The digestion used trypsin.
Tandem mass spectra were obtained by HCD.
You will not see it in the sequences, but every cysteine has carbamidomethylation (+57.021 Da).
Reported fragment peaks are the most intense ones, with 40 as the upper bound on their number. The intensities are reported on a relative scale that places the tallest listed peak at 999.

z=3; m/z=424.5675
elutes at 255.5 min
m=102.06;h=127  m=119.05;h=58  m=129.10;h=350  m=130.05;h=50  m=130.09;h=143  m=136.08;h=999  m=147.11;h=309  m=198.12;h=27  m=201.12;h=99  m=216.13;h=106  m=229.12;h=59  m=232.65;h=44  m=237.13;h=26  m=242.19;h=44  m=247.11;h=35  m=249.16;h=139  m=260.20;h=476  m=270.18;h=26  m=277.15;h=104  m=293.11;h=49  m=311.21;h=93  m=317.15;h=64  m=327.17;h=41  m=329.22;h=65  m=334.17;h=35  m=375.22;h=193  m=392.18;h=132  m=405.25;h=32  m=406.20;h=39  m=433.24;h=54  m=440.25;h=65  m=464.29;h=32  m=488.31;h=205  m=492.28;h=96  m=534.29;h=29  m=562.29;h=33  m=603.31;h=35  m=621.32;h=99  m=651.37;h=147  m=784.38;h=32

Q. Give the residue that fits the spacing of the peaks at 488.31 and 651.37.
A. That is a gap of 163.06, so it matches tyrosine (Y) (residue mass 163.06).

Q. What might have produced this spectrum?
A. SKLYEYLDIK
Certainty: confident, 99%

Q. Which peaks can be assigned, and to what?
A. 102.06 (imm. E) | 129.10 (y1-H2O+) | 130.09 (y1-NH3+) | 136.08 (imm. Y) | 147.11 (y1+) | 198.12 (b2-H2O+) | 201.12 (internal LD-CO) | 216.13 (b2+) | 229.12 (internal LD) | 242.19 (y2-H2O+) | 249.16 (internal LY-CO) | 260.20 (y2+) | 277.15 (internal LY) | 293.11 (internal YE) | 311.21 (b3-H2O+) | 329.22 (b3+) | 375.22 (y3+) | 392.18 (internal YLD) | 405.25 (internal KLY) | 464.29 (a4+) | 488.31 (y4+) | 492.28 (b4+) | 534.29 (internal KLYE) | 603.31 (b5-H2O+) | 621.32 (b5+) | 651.37 (y5+) | 784.38 (b6+)

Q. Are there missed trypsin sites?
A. 1, C-terminal to K2.

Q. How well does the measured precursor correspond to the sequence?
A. The mass error is -0.2 ppm, as the calculated m/z is 424.5676.

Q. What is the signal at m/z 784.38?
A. You are looking at b6+ at m/z 784.38, which corresponds to the first 6 residues (SKLYEY), charge 1+.

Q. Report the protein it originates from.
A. Sperm equatorial segment protein 1 (SPESP1, Q6UW49), residues 308 to 317.